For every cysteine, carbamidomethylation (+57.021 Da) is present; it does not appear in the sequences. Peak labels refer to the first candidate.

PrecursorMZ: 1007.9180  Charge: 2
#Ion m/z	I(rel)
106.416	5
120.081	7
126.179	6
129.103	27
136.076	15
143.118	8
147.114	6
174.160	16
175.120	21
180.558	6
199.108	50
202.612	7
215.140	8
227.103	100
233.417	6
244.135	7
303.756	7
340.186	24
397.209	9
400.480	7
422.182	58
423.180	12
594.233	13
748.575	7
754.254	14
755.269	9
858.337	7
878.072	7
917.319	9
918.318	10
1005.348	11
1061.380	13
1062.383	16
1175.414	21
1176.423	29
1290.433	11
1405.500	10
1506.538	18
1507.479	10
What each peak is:
* 175.120 = y1 +R
* 422.182 = y3 +SC
* 594.233 = y5 +GD
* 754.254 = y6 +C
* 917.319 = y7 +Y
* 1061.380 = y9 +GS
* 1175.414 = y10 +N
* 1290.433 = y11 +D
* 397.209 = b4
* 143.118 = a2
* 340.186 = internal-LPE
* 136.076 = Y immonium
* 918.318 = y7 13C
* 1062.383 = y9 13C
* 1176.423 = y10 13C
Assignment: GLPELTNDNGSYCGDSCR
ID confidence: very high, 99%
Modified residues: only the fixed ones
Monoisotopic mass: 2013.8157 Da
Matched intensity: 43%
Backbone bonds with an ion: 9 of 17
Neutral mass: 2013.821 Da

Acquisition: Organism(s): Drosophila melanogaster. Recorded for this sample: extract: affinity pull-down. Protein digestion was performed with trypsin. Fragmentation by HCD; spectra measured on Q Exactive.